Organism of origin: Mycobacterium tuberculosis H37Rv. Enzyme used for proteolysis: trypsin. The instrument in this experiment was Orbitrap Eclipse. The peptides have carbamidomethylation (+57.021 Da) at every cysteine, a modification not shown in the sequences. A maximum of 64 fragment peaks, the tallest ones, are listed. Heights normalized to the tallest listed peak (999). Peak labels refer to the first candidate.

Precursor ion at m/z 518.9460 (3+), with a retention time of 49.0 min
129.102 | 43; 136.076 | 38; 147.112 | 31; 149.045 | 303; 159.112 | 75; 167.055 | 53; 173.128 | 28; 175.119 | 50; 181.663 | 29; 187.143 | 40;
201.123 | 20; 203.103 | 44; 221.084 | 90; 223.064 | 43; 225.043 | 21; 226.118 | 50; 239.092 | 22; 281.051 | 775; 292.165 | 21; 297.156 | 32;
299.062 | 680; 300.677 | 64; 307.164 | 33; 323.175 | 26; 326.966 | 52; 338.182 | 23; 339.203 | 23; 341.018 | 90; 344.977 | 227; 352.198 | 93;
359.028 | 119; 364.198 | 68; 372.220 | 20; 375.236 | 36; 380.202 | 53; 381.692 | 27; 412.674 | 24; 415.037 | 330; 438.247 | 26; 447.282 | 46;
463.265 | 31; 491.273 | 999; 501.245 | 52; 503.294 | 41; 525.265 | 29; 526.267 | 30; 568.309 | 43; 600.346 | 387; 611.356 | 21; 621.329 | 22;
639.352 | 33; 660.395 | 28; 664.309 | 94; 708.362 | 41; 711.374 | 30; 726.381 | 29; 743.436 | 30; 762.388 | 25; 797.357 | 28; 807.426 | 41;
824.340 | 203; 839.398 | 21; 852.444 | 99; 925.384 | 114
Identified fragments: 175.119 y1; 292.165 y5-NH3^2+; 300.677 y5^2+; 339.203 b3; 375.236 y3; 503.294 y4; 568.309 b6; 600.346 y5; 639.352 b7; 708.362 b8-H2O; 711.374 y6-NH3; 726.381 b8
Rank 1: LPQATGASTQPQLSR (90%)
Formula: C65H111N21O23; Precursor error: +0.0 ppm; Matched intensity: 13%; Bonds covered: 8 of 14; Precursor neutral mass: 1553.816 Da; Stretches of unproven order: L1-Q3, A4-G6, T9-Q10, L13-S14
Probable second peptide in the scan: LTCYYYR/2 at m/z 519.74, with 338.182 y2; 501.245 y3; 664.309 y4; 824.340 y5; 925.384 y6